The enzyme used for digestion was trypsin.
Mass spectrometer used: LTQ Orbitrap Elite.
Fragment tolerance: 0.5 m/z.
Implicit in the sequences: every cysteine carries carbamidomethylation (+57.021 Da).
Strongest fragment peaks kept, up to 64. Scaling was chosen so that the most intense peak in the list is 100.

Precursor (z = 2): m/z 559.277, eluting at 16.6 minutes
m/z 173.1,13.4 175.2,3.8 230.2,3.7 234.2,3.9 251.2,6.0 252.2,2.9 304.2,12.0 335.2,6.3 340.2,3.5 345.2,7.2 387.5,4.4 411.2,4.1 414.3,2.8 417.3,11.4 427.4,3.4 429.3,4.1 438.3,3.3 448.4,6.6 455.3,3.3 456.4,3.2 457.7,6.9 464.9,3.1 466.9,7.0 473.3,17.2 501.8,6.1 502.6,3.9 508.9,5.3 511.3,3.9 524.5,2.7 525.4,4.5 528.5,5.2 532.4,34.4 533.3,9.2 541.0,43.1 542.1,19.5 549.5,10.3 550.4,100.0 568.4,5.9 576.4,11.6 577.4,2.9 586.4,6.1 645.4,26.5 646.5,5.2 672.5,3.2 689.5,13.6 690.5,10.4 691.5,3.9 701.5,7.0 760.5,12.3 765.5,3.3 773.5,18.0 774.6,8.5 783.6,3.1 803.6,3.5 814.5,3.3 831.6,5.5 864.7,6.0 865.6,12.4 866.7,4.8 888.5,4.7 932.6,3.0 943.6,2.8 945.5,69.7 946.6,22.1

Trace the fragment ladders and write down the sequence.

Taking the precursor at m/z 559.277 with its charge of 2+, we get a neutral mass of 1116.539 Da.

With water plus a proton (19.018) as the starting point, the y ladder from the C-terminus reads:
y1 175.2: +156.2 = R
y2 304.2: +129.0 = E
y3 417.3: +113.1 = L/I
y4 532.4: +115.1 = D
y5 645.4: +113.0 = L/I
y6 773.5: +128.1 = K/Q
y7 888.5: +115.0 = D
y8 945.5: +57.0 = G
Mass difference, last y ion to MH+: 172.0 = a gap that fits A + T, or D + G (order open)

Series: b; read from: N-terminus; start: a proton (1.007):
b2 173.1: +172.1 = a gap that fits A + T, or D + G (order open)
b3 230.2: +57.1 = G
b4 345.2: +115.0 = D
b5 473.3: +128.1 = K/Q
b6 586.4: +113.1 = L/I
b7 701.5: +115.1 = D
b8 814.5: +113.0 = L/I
b9 943.6: +129.1 = E
From the last b ion up to MH+ less water: 155.9 = R

From these steps alone: [172.1]GD(K/Q)LDLER. L stands for leucine or isoleucine, which have the same mass.

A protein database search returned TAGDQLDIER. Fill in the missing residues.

Gap 172.1 -> TA (172.085)
The whole peptide comes to 1116.541 Da, against 1116.539 measured.

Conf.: 99%
Explained peaks: 175.2 [y1], 304.2 [y2], 417.3 [y3], 532.4 [y4], 645.4 [y5], 773.5 [y6], 888.5 [y7], 945.5 [y8], 508.9 [y9²⁺], 173.1 [b2], 230.2 [b3], 345.2 [b4], 473.3 [b5], 586.4 [b6], 701.5 [b7], 814.5 [b8], 943.6 [b9], 455.3 [b5-H2O], 568.4 [b6-H2O], 550.4 [p-H2O²⁺], 533.3 [y4 13C], 646.5 [y5 13C], 774.6 [y6 13C], 946.6 [y8 13C]